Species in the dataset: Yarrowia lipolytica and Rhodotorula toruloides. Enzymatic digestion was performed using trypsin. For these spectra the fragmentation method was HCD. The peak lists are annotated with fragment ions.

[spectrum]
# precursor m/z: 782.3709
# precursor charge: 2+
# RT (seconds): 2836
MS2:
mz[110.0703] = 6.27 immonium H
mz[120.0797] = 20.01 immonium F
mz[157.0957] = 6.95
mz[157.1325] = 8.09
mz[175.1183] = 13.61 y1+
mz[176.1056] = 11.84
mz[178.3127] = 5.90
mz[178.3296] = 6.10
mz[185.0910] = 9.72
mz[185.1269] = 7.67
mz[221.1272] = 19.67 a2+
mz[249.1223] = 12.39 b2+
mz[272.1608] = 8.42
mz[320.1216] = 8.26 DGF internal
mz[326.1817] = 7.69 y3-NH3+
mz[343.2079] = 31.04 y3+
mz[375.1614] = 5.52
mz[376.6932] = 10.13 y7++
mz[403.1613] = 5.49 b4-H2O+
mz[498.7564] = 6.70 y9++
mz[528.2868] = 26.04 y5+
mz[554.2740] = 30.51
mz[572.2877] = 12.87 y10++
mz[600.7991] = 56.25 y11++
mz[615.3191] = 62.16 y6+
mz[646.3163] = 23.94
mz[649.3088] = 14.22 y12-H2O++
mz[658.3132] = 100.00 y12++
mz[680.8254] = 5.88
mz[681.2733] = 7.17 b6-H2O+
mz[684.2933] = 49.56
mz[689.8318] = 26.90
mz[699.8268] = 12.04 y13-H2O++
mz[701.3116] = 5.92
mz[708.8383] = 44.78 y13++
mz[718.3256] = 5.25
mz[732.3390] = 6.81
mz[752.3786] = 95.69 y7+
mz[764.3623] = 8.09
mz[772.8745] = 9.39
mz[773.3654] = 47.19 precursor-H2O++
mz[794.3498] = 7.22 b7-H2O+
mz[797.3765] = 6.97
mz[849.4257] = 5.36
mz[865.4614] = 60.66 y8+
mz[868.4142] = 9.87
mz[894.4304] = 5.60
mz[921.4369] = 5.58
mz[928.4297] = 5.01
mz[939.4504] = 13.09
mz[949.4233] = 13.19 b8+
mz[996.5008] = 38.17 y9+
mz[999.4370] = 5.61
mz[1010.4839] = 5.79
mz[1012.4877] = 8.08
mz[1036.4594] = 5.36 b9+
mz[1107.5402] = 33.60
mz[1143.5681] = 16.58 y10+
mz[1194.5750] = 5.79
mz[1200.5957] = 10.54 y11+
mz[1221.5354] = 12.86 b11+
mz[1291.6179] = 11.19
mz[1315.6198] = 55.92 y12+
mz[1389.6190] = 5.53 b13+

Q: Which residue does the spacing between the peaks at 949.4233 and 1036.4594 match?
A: The residue mass of serine (S) is 87.0320, which matches the gap of 87.0361.

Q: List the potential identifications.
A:
1. FTDGFMLHSGQPAR	0.99

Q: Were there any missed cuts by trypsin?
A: It has none.

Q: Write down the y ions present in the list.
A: y1, y3, y5, y6, y7, y8, y9, y10, y11, y12 and y13.

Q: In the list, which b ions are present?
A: b2, b8, b9, b11 and b13.